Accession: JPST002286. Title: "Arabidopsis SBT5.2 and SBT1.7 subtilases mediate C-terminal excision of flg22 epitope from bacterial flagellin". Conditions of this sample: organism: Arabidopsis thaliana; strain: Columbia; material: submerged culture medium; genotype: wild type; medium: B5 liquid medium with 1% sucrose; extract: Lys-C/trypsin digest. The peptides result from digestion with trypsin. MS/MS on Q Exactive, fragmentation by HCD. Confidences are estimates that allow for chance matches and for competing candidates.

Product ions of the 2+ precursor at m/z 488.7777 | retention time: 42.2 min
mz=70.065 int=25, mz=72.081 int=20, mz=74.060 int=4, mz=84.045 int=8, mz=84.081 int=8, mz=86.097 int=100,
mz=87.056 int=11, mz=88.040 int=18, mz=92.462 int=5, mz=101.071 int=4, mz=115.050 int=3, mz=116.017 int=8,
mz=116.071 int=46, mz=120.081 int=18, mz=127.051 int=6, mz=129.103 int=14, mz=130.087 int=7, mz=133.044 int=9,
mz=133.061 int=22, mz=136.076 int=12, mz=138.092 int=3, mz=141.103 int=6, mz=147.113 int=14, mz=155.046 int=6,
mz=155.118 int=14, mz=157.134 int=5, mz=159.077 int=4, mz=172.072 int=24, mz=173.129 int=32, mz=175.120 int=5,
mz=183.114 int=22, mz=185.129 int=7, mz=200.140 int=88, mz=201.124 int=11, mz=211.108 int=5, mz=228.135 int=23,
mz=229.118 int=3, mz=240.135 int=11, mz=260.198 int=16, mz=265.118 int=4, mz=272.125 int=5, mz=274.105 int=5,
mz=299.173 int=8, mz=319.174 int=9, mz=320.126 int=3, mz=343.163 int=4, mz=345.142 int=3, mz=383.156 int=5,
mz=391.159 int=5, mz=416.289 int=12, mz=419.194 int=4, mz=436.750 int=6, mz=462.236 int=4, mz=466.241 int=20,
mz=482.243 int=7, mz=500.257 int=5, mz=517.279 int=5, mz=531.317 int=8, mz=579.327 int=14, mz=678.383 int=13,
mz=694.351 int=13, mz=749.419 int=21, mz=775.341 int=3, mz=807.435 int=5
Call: NLAFDGVIK
Certainty: secure
Formula: C45H73N11O13
Calculated monoisotopic mass: 975.5389 Da
Bonds covered: 6 of 8
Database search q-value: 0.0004
Fragment ions: 86.097 imm L/I | 200.140 a2 | 228.135 b2 | 749.419 y7 | 72.081 imm V | 120.081 imm F | 88.040 imm D | 260.198 y2 | 129.103 y1-H2O | 147.113 y1 | 678.383 y6 | 416.289 y4 | 87.056 a1 | 84.081 imm K-NH3 | 531.317 y5 | 299.173 b3 | 130.087 y1-NH3 | 185.129 int(LA) | 272.125 int(DGV) | 157.134 int(LA-CO) | 211.108 b2-NH3 | 419.194 int(FDGV) | 320.126 int(FDG)
Looks chimeric with: GNLDIFSGR [z=2] - 172.072 b2 | 175.120 y1 | 319.174 y3 | 466.241 y4 | 579.327 y5 | 694.351 y6 | 807.435 y7